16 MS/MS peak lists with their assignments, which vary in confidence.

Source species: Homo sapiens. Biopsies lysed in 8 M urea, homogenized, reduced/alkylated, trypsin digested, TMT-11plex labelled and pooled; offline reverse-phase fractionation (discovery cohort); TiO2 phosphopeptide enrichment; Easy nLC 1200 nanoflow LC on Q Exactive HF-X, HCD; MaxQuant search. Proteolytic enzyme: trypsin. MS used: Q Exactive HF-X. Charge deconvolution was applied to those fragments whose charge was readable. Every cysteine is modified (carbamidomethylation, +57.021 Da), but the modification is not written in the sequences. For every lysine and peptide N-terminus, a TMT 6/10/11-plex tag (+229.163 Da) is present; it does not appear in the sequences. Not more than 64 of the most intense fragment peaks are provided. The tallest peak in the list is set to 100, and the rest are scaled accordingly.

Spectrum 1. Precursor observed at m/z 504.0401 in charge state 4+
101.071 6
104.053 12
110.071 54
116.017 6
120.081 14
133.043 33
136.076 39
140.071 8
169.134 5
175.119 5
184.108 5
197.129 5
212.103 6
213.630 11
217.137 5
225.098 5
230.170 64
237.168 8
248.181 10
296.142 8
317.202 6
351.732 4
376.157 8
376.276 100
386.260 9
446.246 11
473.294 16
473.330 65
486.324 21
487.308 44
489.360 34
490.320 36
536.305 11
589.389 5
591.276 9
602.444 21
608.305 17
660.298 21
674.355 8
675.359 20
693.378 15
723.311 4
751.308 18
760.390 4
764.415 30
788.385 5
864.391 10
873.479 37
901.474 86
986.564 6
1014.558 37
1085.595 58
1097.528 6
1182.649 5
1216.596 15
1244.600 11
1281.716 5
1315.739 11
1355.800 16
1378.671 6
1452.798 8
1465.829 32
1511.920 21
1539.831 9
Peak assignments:
* 101.071 = imm(Q)
* 110.071 = imm(H)
* 120.081 = imm(F)
* 133.043 = imm(C(cam))
* 169.134 = int(PV-CO)
* 197.129 = int(PV)
* 230.170 = tag ion
* 237.168 = y2++
* 317.202 = b1
* 376.276 = y1
* 473.330 = y2
* 693.378 = b4
* 764.415 = b5
* 873.479 = a6
* 901.474 = b6
* 986.564 = a7
* 1014.558 = b7
* 1085.595 = b8
* 1182.649 = b9
* 1281.716 = b10
Best candidate: STFQAHLAPVVCPK
Match confidence: confident
Elemental formula: C86[13C]8H151N21[15N]2O23S
Precursor mass error: +1.5 ppm
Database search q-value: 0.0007
Observed mass: 2012.131 Da

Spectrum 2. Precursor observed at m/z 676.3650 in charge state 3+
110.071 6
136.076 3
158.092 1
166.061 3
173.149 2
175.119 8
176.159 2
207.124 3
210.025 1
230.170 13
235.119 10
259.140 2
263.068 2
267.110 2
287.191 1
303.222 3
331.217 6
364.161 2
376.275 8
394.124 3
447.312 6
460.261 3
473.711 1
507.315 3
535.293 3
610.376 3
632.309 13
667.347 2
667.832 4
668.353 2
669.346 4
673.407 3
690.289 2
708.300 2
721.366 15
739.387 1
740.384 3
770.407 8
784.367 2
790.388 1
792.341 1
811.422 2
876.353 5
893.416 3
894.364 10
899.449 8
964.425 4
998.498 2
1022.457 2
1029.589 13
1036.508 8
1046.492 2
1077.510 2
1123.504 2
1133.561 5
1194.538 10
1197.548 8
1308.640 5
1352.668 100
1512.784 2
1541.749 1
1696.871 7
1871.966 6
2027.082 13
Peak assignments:
* 230.170 = tag ion
* 303.222 = a1
* 331.217 = b1
* 376.275 = y1
* 447.312 = y2
* 673.407 = y4
* 998.498 = b8
* 1029.589 = y7
* 1512.784 = y12
* 1696.871 = y14
* 2027.082 = precursor
Best candidate: TPSPAAEDAREPEAK
Match confidence: probable
Elemental formula: C81[13C]8H145N21[15N]2O30
Precursor mass error: -0.3 ppm
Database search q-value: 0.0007
Observed mass: 2026.073 Da

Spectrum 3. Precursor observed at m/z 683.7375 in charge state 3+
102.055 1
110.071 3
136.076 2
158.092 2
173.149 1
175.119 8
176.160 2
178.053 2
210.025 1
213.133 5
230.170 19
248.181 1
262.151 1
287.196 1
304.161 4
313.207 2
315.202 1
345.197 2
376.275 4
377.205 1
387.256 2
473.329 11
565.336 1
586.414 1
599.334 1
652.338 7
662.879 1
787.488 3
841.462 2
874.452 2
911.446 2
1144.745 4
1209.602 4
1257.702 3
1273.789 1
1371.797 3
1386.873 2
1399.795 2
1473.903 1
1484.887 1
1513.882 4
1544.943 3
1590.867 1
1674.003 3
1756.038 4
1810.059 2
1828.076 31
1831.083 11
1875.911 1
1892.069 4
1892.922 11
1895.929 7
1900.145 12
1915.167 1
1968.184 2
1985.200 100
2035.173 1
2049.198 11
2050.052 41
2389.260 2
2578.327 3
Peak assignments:
* 102.055 = imm(E)
* 230.170 = tag ion
* 376.275 = y1
* 377.205 = b1
* 473.329 = y2
* 586.414 = y3
* 599.334 = b4-CH4SO
* 787.488 = y6
* 841.462 = b6-CH4SO
* 1144.745 = y7
* 1273.789 = y8
* 1386.873 = y9
* 1399.795 = b10-CH4SO
* 1473.903 = y10
* 1544.943 = y11
* 2049.198 = precursor
Best candidate: M(ox)QASIEKGGSLPK
Match confidence: probable
Elemental formula: C81[13C]12H160N19[15N]3O26S
Precursor mass error: -0.1 ppm
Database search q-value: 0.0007
Observed mass: 2048.191 Da

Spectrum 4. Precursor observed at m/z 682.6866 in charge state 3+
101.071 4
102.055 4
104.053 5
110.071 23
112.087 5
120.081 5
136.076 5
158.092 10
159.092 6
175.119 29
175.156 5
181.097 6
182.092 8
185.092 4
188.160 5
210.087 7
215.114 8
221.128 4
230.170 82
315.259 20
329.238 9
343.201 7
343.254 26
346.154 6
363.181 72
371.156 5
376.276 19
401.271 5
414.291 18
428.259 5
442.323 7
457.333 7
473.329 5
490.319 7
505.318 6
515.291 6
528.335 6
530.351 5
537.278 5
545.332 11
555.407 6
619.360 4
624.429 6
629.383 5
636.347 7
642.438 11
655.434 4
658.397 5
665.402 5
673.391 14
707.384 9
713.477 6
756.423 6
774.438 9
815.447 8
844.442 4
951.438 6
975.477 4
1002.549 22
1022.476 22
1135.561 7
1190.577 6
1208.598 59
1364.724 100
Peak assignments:
* 101.071 = imm(Q)
* 110.071 = imm(H)
* 112.087 = imm(R-NH3)
* 120.081 = imm(F)
* 158.092 = y1-NH3
* 175.119 = y1
* 230.170 = tag ion
* 401.271 = a2
* 537.278 = y5
* 629.383 = b4
* 636.347 = y6
* 707.384 = y7
* 815.447 = b6
* 844.442 = y8
* 975.477 = b7
Best candidate: QASLADCLNHAVGFASR
Match confidence: probable
Elemental formula: C84[13C]4H141N26[15N]O27S
Precursor mass error: +3.1 ppm
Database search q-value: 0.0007
Observed mass: 2045.038 Da

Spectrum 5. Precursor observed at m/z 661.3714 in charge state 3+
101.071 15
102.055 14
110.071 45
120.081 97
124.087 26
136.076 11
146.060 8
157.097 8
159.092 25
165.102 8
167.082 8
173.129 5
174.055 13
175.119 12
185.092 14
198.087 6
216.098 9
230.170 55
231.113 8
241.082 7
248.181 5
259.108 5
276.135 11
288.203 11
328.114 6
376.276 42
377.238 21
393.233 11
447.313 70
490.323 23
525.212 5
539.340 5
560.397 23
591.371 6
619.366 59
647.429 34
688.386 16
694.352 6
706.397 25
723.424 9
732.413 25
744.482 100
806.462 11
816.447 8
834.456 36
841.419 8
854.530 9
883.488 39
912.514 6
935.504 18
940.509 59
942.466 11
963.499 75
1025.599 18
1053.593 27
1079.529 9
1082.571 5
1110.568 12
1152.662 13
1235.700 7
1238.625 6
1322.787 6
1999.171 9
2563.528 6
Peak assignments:
* 101.071 = imm(Q)
* 102.055 = imm(E)
* 120.081 = imm(F)
* 157.097 = int(PS-CO)
* 167.082 = int(PS-H2O)
* 185.092 = int(PS)
* 198.087 = int(SQ-H2O)
* 216.098 = int(SQ)
* 230.170 = tag ion
* 276.135 = int(FQ)
* 376.276 = y1
* 377.238 = b1
* 447.313 = y2
* 490.323 = b2
* 560.397 = y3
* 591.371 = a3
* 619.366 = b3
* 647.429 = y4
* 688.386 = b4-H2O
* 706.397 = b4
* 744.482 = y5
* 806.462 = a5
* 816.447 = b5-H2O
* 834.456 = b5
* 854.530 = y6-H2O
* 935.504 = a6
* 963.499 = b6
* 1082.571 = a7
* 1110.568 = b7
* 1238.625 = b8
Best candidate: FLESQEFQPSIAK
Match confidence: confident
Elemental formula: C86[13C]8H146N18[15N]2O26
Precursor mass error: -0.1 ppm
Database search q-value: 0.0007
Observed mass: 1981.092 Da

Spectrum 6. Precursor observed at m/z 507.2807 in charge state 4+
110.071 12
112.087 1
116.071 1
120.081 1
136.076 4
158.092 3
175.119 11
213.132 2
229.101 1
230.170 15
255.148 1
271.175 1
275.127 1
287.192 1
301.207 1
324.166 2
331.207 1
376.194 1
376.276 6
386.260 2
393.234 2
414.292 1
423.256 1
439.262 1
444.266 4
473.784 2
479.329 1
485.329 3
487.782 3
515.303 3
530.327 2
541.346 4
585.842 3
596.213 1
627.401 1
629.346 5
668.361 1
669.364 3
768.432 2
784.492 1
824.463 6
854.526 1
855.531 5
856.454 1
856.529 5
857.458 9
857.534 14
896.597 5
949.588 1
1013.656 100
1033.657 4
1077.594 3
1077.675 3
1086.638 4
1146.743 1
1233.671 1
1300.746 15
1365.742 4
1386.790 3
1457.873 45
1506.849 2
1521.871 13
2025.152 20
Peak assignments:
* 110.071 = imm(H)
* 112.087 = imm(R-NH3)
* 158.092 = y1-NH3
* 175.119 = y1
* 230.170 = tag ion
* 271.175 = y5++
* 331.207 = y3
* 444.266 = b2
* 515.303 = b3
* 541.346 = y5
* 629.346 = b4
* 824.463 = y8
Best candidate: VDANISVHHPGEPLGVR
Match confidence: probable
Elemental formula: C86[13C]4H145N26[15N]O26
Precursor mass error: -1.1 ppm
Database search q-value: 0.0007
Observed mass: 2025.094 Da

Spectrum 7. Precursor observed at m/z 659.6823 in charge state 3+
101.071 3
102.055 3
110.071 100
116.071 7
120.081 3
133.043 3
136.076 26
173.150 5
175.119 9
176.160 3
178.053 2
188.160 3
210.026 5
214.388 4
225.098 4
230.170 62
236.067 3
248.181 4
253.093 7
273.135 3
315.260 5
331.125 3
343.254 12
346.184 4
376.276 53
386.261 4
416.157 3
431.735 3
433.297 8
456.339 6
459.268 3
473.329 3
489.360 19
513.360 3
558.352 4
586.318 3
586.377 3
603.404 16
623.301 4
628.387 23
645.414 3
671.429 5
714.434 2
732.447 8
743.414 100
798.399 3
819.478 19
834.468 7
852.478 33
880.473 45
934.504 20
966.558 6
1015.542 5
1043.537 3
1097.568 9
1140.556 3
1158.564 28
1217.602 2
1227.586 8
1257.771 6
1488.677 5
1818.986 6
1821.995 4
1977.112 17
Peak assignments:
* 102.055 = imm(E)
* 110.071 = imm(H)
* 136.076 = imm(Y)
* 225.098 = int(DH-CO)
* 230.170 = tag ion
* 253.093 = int(DH)
* 315.260 = a1
* 331.125 = int(SEN)
* 343.254 = b1
* 376.276 = y1
* 416.157 = int(DHY)
* 431.735 = b6-H2O++
* 456.339 = b2
* 489.360 = y2
* 513.360 = b3
* 586.377 = y3-NH3
* 603.404 = y3
* 623.301 = b9++
* 628.387 = b4
* 714.434 = y4-H2O
* 732.447 = y4
* 743.414 = b5
* 819.478 = y5
* 852.478 = a6
* 880.473 = b6
* 934.504 = y6
* 1015.542 = a7
* 1043.537 = b7
* 1097.568 = y7
* 1140.556 = b8-H2O
* 1158.564 = b8
* 1217.602 = y8-NH3
* 1227.586 = b9-H2O
* 1488.677 = b11
Best candidate: LIGDDHYDSENIK
Match confidence: confident
Elemental formula: C81[13C]8H139N19[15N]2O29
Precursor mass error: -0.3 ppm
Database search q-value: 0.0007
Observed mass: 1976.025 Da

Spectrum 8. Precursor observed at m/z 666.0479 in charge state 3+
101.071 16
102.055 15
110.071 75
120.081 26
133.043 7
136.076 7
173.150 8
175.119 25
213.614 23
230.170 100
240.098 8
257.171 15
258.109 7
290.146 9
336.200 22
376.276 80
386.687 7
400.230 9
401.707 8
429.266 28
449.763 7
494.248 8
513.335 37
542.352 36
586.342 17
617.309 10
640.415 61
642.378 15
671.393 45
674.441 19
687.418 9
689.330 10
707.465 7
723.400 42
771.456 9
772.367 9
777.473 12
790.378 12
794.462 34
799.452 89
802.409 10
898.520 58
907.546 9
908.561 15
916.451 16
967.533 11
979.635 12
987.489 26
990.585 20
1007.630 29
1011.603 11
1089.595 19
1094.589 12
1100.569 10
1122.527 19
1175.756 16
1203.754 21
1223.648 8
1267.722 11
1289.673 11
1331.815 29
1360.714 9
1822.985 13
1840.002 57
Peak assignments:
* 102.055 = imm(E)
* 120.081 = imm(F)
* 230.170 = tag ion
* 376.276 = y1
* 617.309 = b4
* 707.465 = y4
* 907.546 = y6
* 1089.595 = b6
* 1289.673 = b8
* 1360.714 = b9
Best candidate: NGTDKDAEALFK
Match confidence: probable
Elemental formula: C80[13C]12H149N18[15N]3O27
Precursor mass error: -1.3 ppm
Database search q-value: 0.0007
Observed mass: 1995.122 Da

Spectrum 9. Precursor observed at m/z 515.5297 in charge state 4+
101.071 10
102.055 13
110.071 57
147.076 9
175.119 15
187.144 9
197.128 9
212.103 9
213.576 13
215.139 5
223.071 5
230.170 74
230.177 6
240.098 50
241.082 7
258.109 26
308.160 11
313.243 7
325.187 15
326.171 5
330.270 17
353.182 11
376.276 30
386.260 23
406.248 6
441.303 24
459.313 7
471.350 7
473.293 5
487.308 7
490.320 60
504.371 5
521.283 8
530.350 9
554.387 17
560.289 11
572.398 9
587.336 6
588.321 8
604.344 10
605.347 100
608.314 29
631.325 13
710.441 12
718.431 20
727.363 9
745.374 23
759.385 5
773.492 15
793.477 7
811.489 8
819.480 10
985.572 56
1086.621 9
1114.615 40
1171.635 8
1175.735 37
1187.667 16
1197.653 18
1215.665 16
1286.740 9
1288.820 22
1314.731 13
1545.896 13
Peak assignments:
* 101.071 = imm(Q)
* 102.055 = imm(E)
* 110.071 = imm(H)
* 175.119 = y1
* 230.170 = tag ion
* 521.283 = y4
* 608.314 = y5
* 727.363 = y6-H2O
* 745.374 = y6
* 773.492 = b3
* 985.572 = b5
* 1086.621 = a6
* 1114.615 = b6
* 1187.667 = a7
* 1197.653 = b7-H2O
* 1215.665 = b7
* 1286.740 = a8
* 1314.731 = b8
Best candidate: GKEPDETVHSFAQR
Match confidence: confident
Elemental formula: C84[13C]8H145N23[15N]2O28
Precursor mass error: -0.1 ppm
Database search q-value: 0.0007
Observed mass: 2058.090 Da

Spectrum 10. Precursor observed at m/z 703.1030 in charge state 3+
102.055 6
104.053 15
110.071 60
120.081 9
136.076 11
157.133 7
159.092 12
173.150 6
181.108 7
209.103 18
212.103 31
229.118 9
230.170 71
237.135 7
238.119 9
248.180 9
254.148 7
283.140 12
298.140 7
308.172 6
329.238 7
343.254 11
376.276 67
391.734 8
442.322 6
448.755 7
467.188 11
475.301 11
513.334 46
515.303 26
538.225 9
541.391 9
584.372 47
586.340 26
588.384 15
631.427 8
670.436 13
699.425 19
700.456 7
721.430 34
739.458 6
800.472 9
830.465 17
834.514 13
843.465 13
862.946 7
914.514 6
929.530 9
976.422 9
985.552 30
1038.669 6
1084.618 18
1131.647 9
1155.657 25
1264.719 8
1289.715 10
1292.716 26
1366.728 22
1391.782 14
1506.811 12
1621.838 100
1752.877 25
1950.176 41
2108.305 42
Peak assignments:
* 102.055 = imm(E)
* 120.081 = imm(F)
* 230.170 = tag ion
* 343.254 = b1
* 376.276 = y1
* 843.465 = b5
* 1038.669 = y5
Best candidate: LLEEEIIAFSKK
Match confidence: likely
Could also be: EIGGLMFVKNLAK, unlikely
Observed mass: 2106.287 Da

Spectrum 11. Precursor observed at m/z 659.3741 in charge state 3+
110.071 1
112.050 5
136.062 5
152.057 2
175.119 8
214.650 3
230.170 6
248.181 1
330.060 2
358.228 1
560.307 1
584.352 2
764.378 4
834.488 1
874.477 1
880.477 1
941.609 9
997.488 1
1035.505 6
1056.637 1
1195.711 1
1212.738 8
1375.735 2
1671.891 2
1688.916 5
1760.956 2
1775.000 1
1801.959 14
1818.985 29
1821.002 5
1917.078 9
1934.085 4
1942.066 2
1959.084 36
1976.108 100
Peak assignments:
* 175.119 = y1
* 230.170 = tag ion
* 358.228 = b2
* 584.352 = y5
* 764.378 = b5
* 941.609 = y6
* 1035.505 = b7
* 1056.637 = y7
* 1195.711 = y8-NH3
* 1212.738 = y8
* 1375.735 = b8-NH3
* 1671.891 = b11-NH3
* 1688.916 = b11
* 1976.108 = precursor
Best candidate: GAYQDRDKPAQIR
Match confidence: confident
Elemental formula: C80[13C]8H144N24[15N]2O25
Precursor mass error: -0.0 ppm
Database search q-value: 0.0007
Observed mass: 1975.100 Da

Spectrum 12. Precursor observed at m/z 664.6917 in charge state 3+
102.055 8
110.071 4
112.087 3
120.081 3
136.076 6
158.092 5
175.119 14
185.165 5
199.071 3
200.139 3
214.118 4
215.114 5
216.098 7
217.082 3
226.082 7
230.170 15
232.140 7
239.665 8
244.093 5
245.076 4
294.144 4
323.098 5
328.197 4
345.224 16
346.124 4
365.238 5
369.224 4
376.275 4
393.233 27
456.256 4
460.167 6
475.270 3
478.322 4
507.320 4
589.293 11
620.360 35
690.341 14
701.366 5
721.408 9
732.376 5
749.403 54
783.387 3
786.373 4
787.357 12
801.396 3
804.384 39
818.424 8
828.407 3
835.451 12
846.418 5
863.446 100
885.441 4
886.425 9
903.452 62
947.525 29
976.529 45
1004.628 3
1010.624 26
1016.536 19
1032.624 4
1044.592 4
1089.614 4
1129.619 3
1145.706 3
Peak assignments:
* 102.055 = imm(E)
* 112.087 = imm(R-NH3)
* 136.076 = imm(Y)
* 158.092 = y1-NH3
* 175.119 = y1
* 199.071 = int(TD-H2O)
* 214.118 = int(VN)
* 215.114 = y2-NH3
* 216.098 = int(NT)
* 217.082 = int(TD)
* 226.082 = int(NE-H2O)
* 230.170 = tag ion
* 232.140 = y2
* 244.093 = int(NE)
* 245.076 = int(DE)
* 328.197 = y3-NH3
* 345.224 = y3
* 346.124 = int(TDE)
* 365.238 = a1
* 393.233 = b1
* 456.256 = y4-H2O
* 460.167 = int(NTDE)
* 478.322 = a2
* 589.293 = y5
* 620.360 = b3
* 690.341 = y6
* 721.408 = a4
* 732.376 = b4-NH3
* 749.403 = b4
* 786.373 = y7-H2O
* 787.357 = y7-NH3
* 804.384 = y7
* 835.451 = a5
* 846.418 = b5-NH3
* 863.446 = b5
* 885.441 = y8-H2O
* 886.425 = y8-NH3
* 903.452 = y8
* 976.529 = b6
* 1016.536 = y9
* 1089.614 = b7
* 1129.619 = y10
Best candidate: YINENLIVNTDELGR
Match confidence: confident
Elemental formula: C84[13C]4H143N22[15N]O29
Precursor mass error: +0.3 ppm
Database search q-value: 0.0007
Observed mass: 1991.053 Da

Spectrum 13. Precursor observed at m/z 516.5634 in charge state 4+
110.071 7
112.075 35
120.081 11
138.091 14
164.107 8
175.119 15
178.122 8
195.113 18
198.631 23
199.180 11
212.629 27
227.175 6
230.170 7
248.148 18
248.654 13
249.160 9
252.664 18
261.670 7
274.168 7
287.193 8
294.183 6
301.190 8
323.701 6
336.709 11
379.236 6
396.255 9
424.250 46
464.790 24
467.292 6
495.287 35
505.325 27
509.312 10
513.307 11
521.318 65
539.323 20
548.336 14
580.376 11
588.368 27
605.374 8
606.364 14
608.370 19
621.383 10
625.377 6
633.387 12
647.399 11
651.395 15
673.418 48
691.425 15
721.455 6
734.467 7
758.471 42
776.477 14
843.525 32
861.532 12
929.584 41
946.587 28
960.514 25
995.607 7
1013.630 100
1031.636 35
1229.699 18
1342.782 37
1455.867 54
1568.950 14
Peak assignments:
* 110.071 = imm(H)
* 120.081 = imm(F)
* 175.119 = y1
* 212.629 = b2++
* 230.170 = tag ion
* 248.148 = b3++
* 287.193 = b1
* 396.255 = a2
* 424.250 = b2
* 467.292 = a3
* 495.287 = b3
* 580.376 = a4
* 605.374 = y5
* 608.370 = b4
* 721.455 = b5
* 960.514 = y8
* 1229.699 = y10
* 1342.782 = y11
* 1455.867 = y12
* 1568.950 = y13
Best candidate: GHALLILRPEELGFLR
Match confidence: confident
Elemental formula: C93[13C]4H160N25[15N]O23
Precursor mass error: -0.4 ppm
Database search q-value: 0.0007
Observed mass: 2062.224 Da

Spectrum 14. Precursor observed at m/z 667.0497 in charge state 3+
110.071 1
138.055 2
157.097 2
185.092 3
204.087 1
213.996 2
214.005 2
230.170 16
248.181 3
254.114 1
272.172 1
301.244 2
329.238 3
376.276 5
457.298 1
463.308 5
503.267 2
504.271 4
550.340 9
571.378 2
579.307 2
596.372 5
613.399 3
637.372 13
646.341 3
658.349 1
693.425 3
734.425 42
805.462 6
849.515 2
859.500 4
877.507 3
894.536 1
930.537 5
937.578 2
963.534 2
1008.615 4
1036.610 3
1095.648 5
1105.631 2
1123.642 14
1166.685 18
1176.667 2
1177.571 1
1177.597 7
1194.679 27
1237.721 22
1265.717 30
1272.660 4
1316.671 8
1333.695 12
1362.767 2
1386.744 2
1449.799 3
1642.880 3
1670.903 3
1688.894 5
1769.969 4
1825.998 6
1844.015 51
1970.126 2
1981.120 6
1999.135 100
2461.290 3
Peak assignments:
* 230.170 = tag ion
* 301.244 = a1
* 329.238 = b1
* 376.276 = y1
* 457.298 = b2
* 463.308 = y2
* 550.340 = y3
* 596.372 = b3-NH3
* 613.399 = b3
* 637.372 = y4
* 693.425 = b4-NH3
* 734.425 = y5
* 805.462 = y6
* 877.507 = b6-NH3
* 894.536 = b6
* 963.534 = y8
* 1008.615 = a8
* 1036.610 = b8
* 1095.648 = a9
* 1105.631 = b9-H2O
* 1123.642 = b9
* 1166.685 = a10
* 1176.667 = b10-H2O
* 1194.679 = b10
* 1237.721 = a11
* 1265.717 = b11
* 1272.660 = y12-NH3
* 1362.767 = b12
* 1386.744 = y13
* 1449.799 = b13
* 1670.903 = y15
* 1999.135 = precursor
Best candidate: VQRPPSAASAAPSSSK
Match confidence: confident
Elemental formula: C80[13C]8H149N23[15N]2O27
Precursor mass error: +0.4 ppm
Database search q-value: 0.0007
Observed mass: 1998.127 Da

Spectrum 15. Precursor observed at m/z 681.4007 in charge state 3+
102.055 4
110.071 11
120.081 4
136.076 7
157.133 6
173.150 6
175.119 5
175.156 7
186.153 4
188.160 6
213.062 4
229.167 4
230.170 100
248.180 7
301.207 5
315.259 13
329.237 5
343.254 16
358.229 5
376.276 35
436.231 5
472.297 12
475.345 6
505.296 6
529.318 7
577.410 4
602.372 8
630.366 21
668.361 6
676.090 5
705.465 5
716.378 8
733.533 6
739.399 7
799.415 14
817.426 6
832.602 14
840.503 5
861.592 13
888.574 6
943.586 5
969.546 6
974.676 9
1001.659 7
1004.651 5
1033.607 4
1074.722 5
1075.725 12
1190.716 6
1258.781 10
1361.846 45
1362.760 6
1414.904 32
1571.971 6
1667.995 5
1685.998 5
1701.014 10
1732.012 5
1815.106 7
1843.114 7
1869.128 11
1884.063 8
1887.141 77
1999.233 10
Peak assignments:
* 102.055 = imm(E)
* 120.081 = imm(F)
* 136.076 = imm(Y)
* 230.170 = tag ion
* 301.207 = b1
* 358.229 = b2
* 376.276 = y1
* 475.345 = y2
* 505.296 = b3
* 668.361 = b4
* 739.399 = b5
* 832.602 = y3
* 1004.651 = y5
* 1190.716 = y7
Best candidate: AGFYALGEGDKVK
Match confidence: probable
Elemental formula: C86[13C]12H155N18[15N]3O25
Precursor mass error: -0.7 ppm
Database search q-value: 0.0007
Observed mass: 2041.180 Da

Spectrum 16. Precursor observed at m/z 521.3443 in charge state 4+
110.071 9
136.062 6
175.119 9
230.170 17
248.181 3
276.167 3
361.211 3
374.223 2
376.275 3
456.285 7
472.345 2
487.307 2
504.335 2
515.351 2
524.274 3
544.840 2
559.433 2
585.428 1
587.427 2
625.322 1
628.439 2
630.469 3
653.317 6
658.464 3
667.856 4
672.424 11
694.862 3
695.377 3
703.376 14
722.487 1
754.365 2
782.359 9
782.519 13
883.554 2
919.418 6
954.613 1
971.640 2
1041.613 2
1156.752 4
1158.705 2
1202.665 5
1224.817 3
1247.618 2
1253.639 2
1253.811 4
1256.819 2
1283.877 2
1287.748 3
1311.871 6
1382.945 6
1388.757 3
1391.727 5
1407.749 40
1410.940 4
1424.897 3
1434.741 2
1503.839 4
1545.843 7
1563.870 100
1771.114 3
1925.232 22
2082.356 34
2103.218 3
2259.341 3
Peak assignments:
* 230.170 = tag ion
* 376.275 = y1
* 487.307 = y2-NH3
* 504.335 = y2
* 559.433 = a1
* 587.427 = b1
* 630.469 = a2
* 658.464 = b2
* 672.424 = y4
* 954.613 = b5
* 1256.819 = y7
* 1283.877 = a6
* 1311.871 = b6
* 1382.945 = a7
* 1410.940 = b7
* 1424.897 = y9
* 2082.356 = precursor
Best candidate: KAPAQKVPAQK
Match confidence: probable
Elemental formula: C84[13C]16H172N20[15N]4O22
Precursor mass error: -0.7 ppm
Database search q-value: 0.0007
Observed mass: 2081.348 Da